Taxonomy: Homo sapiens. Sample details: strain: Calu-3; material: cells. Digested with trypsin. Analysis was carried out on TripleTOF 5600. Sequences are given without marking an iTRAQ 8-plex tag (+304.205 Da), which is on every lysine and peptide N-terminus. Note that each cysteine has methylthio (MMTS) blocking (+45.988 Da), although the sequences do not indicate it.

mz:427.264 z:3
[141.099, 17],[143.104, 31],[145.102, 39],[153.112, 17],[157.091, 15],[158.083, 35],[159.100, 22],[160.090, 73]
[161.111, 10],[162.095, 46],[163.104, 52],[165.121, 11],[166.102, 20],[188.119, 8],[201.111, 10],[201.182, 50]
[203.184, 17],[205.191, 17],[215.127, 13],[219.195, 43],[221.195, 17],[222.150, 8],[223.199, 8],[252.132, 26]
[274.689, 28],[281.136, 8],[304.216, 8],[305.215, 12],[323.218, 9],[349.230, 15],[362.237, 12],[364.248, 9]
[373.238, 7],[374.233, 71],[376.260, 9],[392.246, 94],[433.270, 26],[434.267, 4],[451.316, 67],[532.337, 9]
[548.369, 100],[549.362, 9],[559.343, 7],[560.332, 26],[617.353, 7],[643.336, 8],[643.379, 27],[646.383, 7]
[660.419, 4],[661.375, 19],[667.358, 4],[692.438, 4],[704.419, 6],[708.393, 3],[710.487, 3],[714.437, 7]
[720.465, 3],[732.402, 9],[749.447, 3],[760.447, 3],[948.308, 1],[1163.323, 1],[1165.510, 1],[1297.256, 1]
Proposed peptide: SPATAPK, 0.70
Fragment ions: 451.32 y(1) | 548.37 y(2) | 274.69 y(2)++ | 392.25 b(1) | 560.33 b(3) | 661.38 b(4) | 364.25 a(1) | 532.34 a(3)